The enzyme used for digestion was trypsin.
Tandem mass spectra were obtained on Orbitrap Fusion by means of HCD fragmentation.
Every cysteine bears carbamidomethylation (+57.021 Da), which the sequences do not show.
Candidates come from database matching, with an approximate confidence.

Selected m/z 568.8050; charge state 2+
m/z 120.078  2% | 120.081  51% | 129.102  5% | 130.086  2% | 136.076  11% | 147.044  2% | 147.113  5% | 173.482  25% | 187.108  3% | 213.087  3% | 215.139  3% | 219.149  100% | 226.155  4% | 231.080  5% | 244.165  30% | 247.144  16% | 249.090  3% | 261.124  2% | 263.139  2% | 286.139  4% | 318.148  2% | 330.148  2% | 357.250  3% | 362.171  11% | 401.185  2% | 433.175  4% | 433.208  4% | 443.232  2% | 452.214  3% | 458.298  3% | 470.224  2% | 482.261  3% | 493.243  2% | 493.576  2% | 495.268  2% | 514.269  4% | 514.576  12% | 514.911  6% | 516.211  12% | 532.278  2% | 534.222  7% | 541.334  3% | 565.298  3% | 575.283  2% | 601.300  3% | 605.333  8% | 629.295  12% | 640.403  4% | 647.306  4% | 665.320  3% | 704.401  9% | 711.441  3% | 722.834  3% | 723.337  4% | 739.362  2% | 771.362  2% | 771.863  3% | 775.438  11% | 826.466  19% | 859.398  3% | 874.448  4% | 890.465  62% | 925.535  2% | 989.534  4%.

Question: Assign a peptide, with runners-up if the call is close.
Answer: FVDAVM[+15.9949]TIPK (prob. 0.99)

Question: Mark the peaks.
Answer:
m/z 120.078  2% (?) | 120.081  51% (imm. F) | 129.102  5% (y1-18) | 130.086  2% (y1-17) | 136.076  11% (?) | 147.044  2% (?) | 147.113  5% (y1) | 173.482  25% (?) | 187.108  3% (?) | 213.087  3% (?) | 215.139  3% (int. TI) | 219.149  100% (a2) | 226.155  4% (y2-18) | 231.080  5% (int. M[+15.9949]T-18) | 244.165  30% (y2) | 247.144  16% (b2) | 249.090  3% (int. M[+15.9949]T) | 261.124  2% (?) | 263.139  2% (?) | 286.139  4% (int. VDA) | 318.148  2% (int. AVM[+15.9949]) | 330.148  2% (?) | 357.250  3% (y3) | 362.171  11% (b3) | 401.185  2% (?) | 433.175  4% (int. DAVM[+15.9949]) | 433.208  4% (b4) | 443.232  2% (?) | 452.214  3% (?) | 458.298  3% (y4) | 470.224  2% (?) | 482.261  3% (?) | 493.243  2% (?) | 493.576  2% (?) | 495.268  2% (y9(2+)) | 514.269  4% (b5-18) | 514.576  12% (?) | 514.911  6% (?) | 516.211  12% (?) | 532.278  2% (b5) | 534.222  7% (?) | 541.334  3% (y5-64) | 565.298  3% (?) | 575.283  2% (?) | 601.300  3% (?) | 605.333  8% (y5) | 629.295  12% (?) | 640.403  4% (y6-64) | 647.306  4% (?) | 665.320  3% (?) | 704.401  9% (y6) | 711.441  3% (y7-64) | 722.834  3% (?) | 723.337  4% (?) | 739.362  2% (?) | 771.362  2% (?) | 771.863  3% (?) | 775.438  11% (y7) | 826.466  19% (y8-64) | 859.398  3% (?) | 874.448  4% (?) | 890.465  62% (y8) | 925.535  2% (y9-64) | 989.534  4% (y9).

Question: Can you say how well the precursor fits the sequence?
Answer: We calculate m/z 568.8046, so the error is +0.6 ppm.

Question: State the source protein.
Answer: UDP-arabinopyranose mutase (EZY11, A2PZC2), residues 186 to 195.

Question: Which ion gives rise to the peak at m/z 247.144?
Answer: The peak at m/z 247.144 is assigned to b2, which represents the first 2 residues (FV), charge 1+.